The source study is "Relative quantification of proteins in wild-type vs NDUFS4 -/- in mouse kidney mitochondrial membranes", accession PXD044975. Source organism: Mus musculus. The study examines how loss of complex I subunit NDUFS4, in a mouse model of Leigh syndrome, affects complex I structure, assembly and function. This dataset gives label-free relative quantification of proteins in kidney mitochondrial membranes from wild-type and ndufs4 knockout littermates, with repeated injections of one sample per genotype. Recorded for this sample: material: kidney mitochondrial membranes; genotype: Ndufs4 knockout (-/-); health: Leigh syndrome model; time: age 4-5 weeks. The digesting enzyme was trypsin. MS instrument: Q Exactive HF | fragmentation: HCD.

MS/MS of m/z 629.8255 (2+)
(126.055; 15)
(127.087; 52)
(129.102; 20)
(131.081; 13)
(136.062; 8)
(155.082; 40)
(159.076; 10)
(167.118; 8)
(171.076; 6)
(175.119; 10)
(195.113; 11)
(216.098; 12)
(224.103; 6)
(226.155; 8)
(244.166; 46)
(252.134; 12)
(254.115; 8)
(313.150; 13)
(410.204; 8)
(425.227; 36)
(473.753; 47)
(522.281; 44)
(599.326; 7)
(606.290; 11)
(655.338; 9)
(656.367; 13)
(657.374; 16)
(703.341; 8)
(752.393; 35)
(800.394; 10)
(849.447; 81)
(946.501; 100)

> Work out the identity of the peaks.
internal-GP-CO 127.09, y1-H2O 129.10, a2 131.08, internal-GP 155.08, b2 159.08, internal-PP-CO 167.12, internal-PP 195.11, b3 216.10, y2-H2O 226.16, y2 244.17, internal-GPP 252.13, b4 313.15, b5 410.20, y9^2 425.23, y10^2 473.75, y11^2 522.28, y7 655.34, y8 752.39, y9 849.45, y10 946.50

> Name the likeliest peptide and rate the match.
SAGPPPPGAGPEPK
Est. probability: 0.99

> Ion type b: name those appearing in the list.
b2, b3, b4 and b5.

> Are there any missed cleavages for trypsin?
There are none.

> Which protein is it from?
Protein SCO1 homolog, mitochondrial (Sco1, Q5SUC9), residues 49 to 62.

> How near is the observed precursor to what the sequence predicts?
The computed m/z is 629.8250; the error is therefore +0.9 ppm.